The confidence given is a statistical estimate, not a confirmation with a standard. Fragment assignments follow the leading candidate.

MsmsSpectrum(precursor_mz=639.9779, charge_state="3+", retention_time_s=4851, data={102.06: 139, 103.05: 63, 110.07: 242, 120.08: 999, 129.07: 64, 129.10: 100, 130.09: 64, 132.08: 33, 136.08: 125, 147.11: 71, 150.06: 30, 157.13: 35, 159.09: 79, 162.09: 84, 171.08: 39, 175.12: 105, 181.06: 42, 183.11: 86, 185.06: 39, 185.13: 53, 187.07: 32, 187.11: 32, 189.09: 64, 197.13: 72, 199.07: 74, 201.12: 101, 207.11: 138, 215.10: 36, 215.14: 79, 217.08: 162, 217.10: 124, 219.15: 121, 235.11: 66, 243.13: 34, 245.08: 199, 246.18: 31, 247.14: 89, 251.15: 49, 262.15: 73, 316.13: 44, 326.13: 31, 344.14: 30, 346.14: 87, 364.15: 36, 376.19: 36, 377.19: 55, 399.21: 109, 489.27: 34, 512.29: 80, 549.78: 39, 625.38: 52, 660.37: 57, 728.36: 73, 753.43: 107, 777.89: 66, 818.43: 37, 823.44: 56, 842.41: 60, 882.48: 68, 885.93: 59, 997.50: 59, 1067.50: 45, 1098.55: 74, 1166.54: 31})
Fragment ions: {"120.08": "imm(F)", "110.07": "imm(H)", "245.08": "internal DE", "217.08": "internal SE", "102.06": "imm(E)", "207.11": "a(2)", "217.10": "b(2)-18", "399.21": "y(3)", "753.43": "y(7)", "175.12": "y(1)", "346.14": "b(3)-18", "512.29": "y(4)", "215.14": "internal LT", "1098.55": "y(10)", "199.07": "internal SE-18", "728.36": "y(13)^2", "262.15": "y(2)", "197.13": "internal LT-18", "882.48": "y(8)", "777.89": "y(14)^2", "235.11": "b(2)", "129.07": "internal GA", "189.09": "internal SE-28", "842.41": "y(15)^2", "885.93": "y(16)^2", "997.50": "y(9)", "185.13": "internal AL", "625.38": "y(5)", "251.15": "internal LH", "549.78": "y(10)^2", "215.10": "internal VD", "364.15": "b(3)", "157.13": "internal AL-28", "243.13": "internal EL", "187.07": "internal EG", "187.11": "internal VD-28", "326.13": "internal EVD-18", "344.14": "internal EVD"}
Sequence: FSEVDELTDEGALLHSR (confidence 99%)
PTMs: none | Molecular formula: C82H128N22O31 | Theoretical neutral mass: 1916.9116 Da | Intensity explained: 71% | Backbone bonds with an ion: 13 of 16 | Neutral mass: 1916.912 Da | Order taken from the database: D5-L7, G11-A12

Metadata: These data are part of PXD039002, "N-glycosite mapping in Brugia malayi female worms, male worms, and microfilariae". The biological source of the sample is Brugia malayi. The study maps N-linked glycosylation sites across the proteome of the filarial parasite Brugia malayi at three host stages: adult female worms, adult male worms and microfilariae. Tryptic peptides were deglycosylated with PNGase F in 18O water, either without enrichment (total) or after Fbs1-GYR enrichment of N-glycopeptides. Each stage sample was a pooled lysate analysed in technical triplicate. Recorded for this sample: material: microfilariae; time: microfilariae; treatment: PNGase F deglycosylation in 18O water; extract: total tryptic peptides (no enrichment). Proteins were subjected to digestion with trypsin. Spectra from Q Exactive, fragmentation method HCD.